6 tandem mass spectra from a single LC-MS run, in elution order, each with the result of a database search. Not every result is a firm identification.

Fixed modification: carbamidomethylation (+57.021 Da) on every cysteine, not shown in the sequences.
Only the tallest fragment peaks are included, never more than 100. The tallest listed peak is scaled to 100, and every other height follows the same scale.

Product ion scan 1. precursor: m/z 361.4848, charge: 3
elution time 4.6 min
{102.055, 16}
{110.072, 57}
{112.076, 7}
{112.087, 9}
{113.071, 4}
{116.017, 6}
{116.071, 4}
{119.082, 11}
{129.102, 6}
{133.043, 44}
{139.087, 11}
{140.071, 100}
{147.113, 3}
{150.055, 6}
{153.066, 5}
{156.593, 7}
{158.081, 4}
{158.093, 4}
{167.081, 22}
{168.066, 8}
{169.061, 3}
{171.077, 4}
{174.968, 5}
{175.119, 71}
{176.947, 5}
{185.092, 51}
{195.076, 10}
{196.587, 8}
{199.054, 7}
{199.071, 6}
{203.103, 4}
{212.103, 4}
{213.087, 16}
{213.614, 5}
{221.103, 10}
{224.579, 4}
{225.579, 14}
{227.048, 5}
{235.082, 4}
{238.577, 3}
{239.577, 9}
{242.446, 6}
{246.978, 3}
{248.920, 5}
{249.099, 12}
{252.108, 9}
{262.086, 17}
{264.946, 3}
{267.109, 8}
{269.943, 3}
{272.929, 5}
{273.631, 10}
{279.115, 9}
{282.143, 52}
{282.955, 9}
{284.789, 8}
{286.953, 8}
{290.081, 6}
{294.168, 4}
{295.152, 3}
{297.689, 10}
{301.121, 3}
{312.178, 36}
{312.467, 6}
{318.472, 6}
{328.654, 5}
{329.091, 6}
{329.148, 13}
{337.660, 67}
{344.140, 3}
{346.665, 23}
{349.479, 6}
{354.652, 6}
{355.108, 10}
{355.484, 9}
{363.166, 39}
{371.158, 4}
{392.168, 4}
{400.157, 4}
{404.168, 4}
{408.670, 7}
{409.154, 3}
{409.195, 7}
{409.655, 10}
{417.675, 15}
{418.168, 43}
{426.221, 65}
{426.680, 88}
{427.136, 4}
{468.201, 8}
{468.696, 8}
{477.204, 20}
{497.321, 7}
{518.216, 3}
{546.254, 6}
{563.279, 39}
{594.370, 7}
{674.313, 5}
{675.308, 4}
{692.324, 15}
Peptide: ETCEHNHR [high]
Error: -3.1 ppm
Taxon: Homo sapiens
Neutral mass: 1081.433 Da
Order not shown by the fragments: none
Marked peaks:
y6²⁺	426.680
y1	175.119
y5-H2O²⁺	337.660
y3	426.221
immonium H	110.072
y4²⁺	282.143
immonium C(cam)	133.043
y6-NH3²⁺	418.168
y4	563.279
y2	312.178
y5²⁺	346.665
y7²⁺	477.204
TC internal	262.086
a1	102.055
b2-H2O	213.087
y5	692.324
y6-H2O²⁺	417.675
EH-H2O internal	249.099
y4-NH3²⁺	273.631
p-H2O³⁺	355.484
immonium R-NH3	112.087
HN internal	252.108
y6³⁺	284.789
y7-H2O²⁺	468.201
EH internal	267.109
y2²⁺	156.593
y3-NH3	409.195
y4-NH3	546.254
y7³⁺	318.472
CE internal	290.081
y3²⁺	213.614
y5-H2O	674.313
a2	203.103
CEH internal	427.136
y1-NH3	158.093
y2-H2O	294.168
y2-NH3	295.152

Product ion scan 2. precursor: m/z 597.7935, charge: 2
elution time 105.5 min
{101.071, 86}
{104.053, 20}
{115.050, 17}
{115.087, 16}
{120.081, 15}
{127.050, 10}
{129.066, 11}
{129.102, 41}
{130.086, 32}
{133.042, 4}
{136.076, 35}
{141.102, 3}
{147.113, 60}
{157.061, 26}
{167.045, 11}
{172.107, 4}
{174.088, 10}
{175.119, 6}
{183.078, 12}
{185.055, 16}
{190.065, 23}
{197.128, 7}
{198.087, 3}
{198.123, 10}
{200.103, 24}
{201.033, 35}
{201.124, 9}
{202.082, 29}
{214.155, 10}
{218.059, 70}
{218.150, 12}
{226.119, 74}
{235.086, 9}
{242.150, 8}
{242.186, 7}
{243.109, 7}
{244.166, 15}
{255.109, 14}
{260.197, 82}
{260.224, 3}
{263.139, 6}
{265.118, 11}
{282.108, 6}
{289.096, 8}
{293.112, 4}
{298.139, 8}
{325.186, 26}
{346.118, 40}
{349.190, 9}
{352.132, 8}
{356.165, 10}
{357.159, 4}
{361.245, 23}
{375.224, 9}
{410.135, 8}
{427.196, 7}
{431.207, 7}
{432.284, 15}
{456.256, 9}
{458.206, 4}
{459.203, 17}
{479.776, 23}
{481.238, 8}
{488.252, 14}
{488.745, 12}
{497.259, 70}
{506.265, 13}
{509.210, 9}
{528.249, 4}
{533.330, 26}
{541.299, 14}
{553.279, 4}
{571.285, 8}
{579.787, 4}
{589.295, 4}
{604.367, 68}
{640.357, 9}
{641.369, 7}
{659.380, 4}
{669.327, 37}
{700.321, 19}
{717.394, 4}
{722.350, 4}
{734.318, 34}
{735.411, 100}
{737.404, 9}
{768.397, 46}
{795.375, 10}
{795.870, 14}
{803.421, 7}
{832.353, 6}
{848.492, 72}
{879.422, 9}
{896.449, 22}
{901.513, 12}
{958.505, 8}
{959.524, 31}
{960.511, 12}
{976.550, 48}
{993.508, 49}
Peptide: GCQLMATATLK via the M+1 peak [high]
Taxon: Homo sapiens
Neutral mass: 1193.572 Da (M+1 peak)
Order not shown by the fragments: G1-C2
Marked peaks:
y7	735.411
immonium Q	101.071
y2	260.197
y8	848.492
b2	218.059
y6	604.367
y1	147.113
y9	976.550
y1-H2O	129.102
b3	346.118
y1-NH3	130.086
y9-NH3	959.524
y5	533.330
a2	190.065
y9-H2O²⁺	479.776
y3	361.245
immonium M	104.053
b4	459.203
y4	432.284
y2-H2O	242.186
a4	431.207
y7-H2O	717.394
immonium C(cam)	133.042

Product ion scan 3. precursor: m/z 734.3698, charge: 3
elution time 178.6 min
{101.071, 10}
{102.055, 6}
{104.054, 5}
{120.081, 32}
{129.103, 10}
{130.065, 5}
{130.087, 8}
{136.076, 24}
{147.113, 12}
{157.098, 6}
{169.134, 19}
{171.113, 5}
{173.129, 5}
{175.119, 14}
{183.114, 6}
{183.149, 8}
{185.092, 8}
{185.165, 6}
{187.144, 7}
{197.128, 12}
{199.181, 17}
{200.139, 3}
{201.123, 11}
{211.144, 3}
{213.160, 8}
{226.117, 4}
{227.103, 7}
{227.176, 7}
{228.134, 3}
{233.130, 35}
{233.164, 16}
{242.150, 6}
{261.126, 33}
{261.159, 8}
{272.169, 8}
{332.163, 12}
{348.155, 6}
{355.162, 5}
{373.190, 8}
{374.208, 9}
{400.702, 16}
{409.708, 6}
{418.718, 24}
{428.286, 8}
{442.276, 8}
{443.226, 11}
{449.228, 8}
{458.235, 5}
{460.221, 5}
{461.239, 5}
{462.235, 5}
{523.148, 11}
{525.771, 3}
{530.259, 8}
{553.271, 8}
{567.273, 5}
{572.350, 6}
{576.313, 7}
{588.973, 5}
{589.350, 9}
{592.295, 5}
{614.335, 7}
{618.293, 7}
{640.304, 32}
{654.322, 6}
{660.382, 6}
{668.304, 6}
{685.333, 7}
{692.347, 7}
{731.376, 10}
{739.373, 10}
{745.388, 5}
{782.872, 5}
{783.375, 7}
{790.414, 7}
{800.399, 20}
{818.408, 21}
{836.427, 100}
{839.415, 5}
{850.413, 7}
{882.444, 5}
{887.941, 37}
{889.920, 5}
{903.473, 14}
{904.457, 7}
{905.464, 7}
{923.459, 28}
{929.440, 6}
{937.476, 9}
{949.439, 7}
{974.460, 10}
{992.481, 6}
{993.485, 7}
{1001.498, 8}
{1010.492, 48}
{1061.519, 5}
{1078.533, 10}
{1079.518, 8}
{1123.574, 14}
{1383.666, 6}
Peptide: M(ox)LAQSALSPYLSSPVSSYQR [very high]
Error: +1.9 ppm
Taxon: Homo sapiens
Neutral mass: 2200.088 Da
Order not shown by the fragments: M1-L2, S5-A6, P9-Y10, S17-Q19
Marked peaks:
y7	836.427
y9	1010.492
a2	233.130
b2	261.126
y5	640.304
y8	923.459
immonium Y	136.076
y7²⁺	418.718
b8	818.408
b8-H2O	800.399
y1	175.119
y10	1123.574
b2-CH4SO	197.128
b3	332.163
LS internal	201.123
y6	739.373
immonium Q	101.071
b7	731.376
b10	1078.533
PYL internal	374.208
y4	553.271
SP internal	185.092
y12²⁺	692.347
a8	790.414
b6	618.293
y9-H2O M+1	993.485
SPY internal	348.155
y7-H2O²⁺	409.708
y9-H2O	992.481
SP-CO internal	157.098
LS-H2O internal	183.114
y8²⁺	462.235
immonium M	104.054
LSPY internal	461.239
LS-CO internal	173.129
b4	460.221

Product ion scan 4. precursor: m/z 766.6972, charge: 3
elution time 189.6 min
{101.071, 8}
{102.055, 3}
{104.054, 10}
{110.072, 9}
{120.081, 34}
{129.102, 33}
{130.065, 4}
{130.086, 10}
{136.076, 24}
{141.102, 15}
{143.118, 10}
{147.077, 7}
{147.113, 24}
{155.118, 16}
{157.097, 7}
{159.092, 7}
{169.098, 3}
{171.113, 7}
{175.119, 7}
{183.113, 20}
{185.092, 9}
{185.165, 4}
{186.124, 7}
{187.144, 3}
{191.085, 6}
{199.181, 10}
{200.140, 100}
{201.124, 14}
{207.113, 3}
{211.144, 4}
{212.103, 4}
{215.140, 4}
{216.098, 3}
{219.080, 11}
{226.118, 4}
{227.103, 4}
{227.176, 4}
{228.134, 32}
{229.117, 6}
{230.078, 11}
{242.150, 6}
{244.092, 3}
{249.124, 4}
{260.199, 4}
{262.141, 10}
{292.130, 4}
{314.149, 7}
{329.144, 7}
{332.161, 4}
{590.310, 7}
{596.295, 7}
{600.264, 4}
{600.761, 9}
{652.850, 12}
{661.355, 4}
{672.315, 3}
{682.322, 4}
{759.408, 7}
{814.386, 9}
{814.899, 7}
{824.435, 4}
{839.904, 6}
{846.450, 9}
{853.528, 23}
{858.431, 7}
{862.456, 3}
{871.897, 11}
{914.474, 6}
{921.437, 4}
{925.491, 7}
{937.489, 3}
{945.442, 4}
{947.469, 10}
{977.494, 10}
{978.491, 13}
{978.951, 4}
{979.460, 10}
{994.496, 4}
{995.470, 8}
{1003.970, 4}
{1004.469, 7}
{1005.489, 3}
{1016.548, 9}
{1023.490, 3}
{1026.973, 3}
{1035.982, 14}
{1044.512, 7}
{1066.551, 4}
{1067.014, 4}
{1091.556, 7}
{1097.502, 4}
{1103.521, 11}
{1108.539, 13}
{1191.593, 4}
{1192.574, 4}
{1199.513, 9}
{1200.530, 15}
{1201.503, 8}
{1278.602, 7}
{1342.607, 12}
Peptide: NINDVDTALSFYHM(ox)AGASLDK [very high]
Error: +2.8 ppm
Taxon: Homo sapiens
Neutral mass: 2297.070 Da
Order not shown by the fragments: N1-I2, T7-L9, S10-Y12, H13-M14, G16-L19
Marked peaks:
a2	200.140
immonium F	120.081
y1-H2O	129.102
b2	228.134
y1	147.113
immonium Y	136.076
y19²⁺	1035.982
y12	1342.607
y16²⁺	871.897
y1-NH3	130.086
y2	262.141
immonium M	104.054
y15²⁺	814.386
immonium H	110.072
y10-CH4SO	1044.512
y12-CH4SO	1278.602
y6	590.310
y19-CH4SO²⁺ M+1	1004.469
NDV internal	329.144
y16-CH4SO²⁺	839.904
y17²⁺	921.437
y19-CH4SO²⁺	1003.970
y18²⁺	978.951
y7	661.355
y9	945.442
GAS internal	216.098
y19-H2O²⁺	1026.973

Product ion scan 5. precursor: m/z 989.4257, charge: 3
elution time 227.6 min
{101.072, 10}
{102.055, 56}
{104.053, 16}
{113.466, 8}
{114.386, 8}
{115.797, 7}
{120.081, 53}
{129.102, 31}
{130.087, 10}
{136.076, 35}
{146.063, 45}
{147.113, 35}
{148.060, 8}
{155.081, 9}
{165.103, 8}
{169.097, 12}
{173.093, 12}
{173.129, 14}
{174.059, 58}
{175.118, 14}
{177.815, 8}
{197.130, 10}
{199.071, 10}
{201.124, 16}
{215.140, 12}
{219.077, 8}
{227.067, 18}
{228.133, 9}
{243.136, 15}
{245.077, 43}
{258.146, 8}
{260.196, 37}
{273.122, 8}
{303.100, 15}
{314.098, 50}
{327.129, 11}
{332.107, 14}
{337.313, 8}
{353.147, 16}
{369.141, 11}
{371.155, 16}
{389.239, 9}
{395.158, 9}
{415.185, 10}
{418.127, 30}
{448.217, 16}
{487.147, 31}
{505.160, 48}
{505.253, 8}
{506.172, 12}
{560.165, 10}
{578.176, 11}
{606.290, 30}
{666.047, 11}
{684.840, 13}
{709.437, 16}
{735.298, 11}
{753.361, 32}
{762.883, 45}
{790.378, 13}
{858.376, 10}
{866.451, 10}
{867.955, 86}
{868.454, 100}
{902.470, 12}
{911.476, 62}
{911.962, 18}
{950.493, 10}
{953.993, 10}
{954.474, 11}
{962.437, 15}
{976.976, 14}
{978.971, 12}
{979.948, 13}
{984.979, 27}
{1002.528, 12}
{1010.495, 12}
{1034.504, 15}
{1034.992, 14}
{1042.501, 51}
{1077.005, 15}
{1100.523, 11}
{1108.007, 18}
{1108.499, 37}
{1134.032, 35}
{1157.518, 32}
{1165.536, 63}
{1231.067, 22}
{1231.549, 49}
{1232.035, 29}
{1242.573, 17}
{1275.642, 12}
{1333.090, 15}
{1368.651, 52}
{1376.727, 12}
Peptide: (carb)-MEDSMDMDM(ox)SPLRPQNYLFGCELK [moderate] or (carb)-MEDSMDM(ox)DMSPLRPQNYLFGCELK [very low]
Taxon: Homo sapiens
Neutral mass: 2965.255 Da
Marked peaks (best match):
y14²⁺ M+1	868.454
y14²⁺	867.955
y19²⁺	1165.536
y15²⁺	911.476
immonium E	102.055
immonium F	120.081
y11	1368.651
y17²⁺	1042.501
EDS-H2O internal	314.098
y12²⁺	762.883
y2	260.196
y18²⁺ M+1	1108.499
y1	147.113
immonium Y	136.076
y6	753.361
y1-H2O	129.102
y5	606.290
y16²⁺	984.979
y20²⁺	1231.067
y18²⁺	1108.007
immonium M	104.053
EDS internal	332.107
y11²⁺	684.840
y15-H2O²⁺	902.470
y17-CH4SO²⁺	1010.495
immonium Q	101.072
y1-NH3	130.087
y7	866.451
y3	389.239

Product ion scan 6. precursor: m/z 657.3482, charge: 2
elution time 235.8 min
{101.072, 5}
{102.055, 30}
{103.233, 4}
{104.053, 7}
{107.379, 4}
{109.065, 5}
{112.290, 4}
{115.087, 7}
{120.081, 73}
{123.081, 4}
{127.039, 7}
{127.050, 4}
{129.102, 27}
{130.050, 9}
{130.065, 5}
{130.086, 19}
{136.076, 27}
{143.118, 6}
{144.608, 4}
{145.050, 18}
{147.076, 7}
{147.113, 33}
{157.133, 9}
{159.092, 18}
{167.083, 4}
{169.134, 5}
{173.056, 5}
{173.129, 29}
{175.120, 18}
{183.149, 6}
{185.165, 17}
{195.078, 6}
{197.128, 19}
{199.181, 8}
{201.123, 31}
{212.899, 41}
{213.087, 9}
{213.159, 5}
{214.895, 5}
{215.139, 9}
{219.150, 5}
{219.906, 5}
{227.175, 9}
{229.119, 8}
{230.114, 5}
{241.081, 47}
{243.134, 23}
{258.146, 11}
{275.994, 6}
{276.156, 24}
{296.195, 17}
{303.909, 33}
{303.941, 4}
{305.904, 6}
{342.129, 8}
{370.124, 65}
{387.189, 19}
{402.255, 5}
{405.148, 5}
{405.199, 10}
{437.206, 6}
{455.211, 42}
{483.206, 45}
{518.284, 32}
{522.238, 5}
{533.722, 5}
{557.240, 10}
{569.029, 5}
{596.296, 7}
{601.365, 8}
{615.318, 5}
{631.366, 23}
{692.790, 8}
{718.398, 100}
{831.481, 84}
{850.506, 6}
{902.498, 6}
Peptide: (pyro)-QEEILSILEEK [very high]
Error: +4.3 ppm
Taxon: Homo sapiens
Neutral mass: 1312.682 Da
Order not shown by the fragments: Q1-E2
Marked peaks:
y6	718.398
y7	831.481
b3	370.124
b2	241.081
b4	483.206
a4	455.211
y1	147.113
y4	518.284
LS internal	201.123
immonium E	102.055
LS-CO internal	173.129
y1-H2O	129.102
y2	276.156
y5	631.366
EI internal	243.134
y3-H2O	387.189
y1-NH3	130.086
y2-H2O	258.146
y3	405.199
a2	213.087
EI-CO internal	215.139
IL internal	227.175
IL-CO internal	199.181
a3	342.129
b5	596.296
immonium Q	101.072

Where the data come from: The material is from Homo sapiens. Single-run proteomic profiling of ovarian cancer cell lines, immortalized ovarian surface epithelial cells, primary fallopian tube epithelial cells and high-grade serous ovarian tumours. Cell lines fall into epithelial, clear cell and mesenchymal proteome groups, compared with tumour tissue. Sample details: material: cell line; strain: OVISE. Digestion was done with trypsin. Fragmentation used: HCD.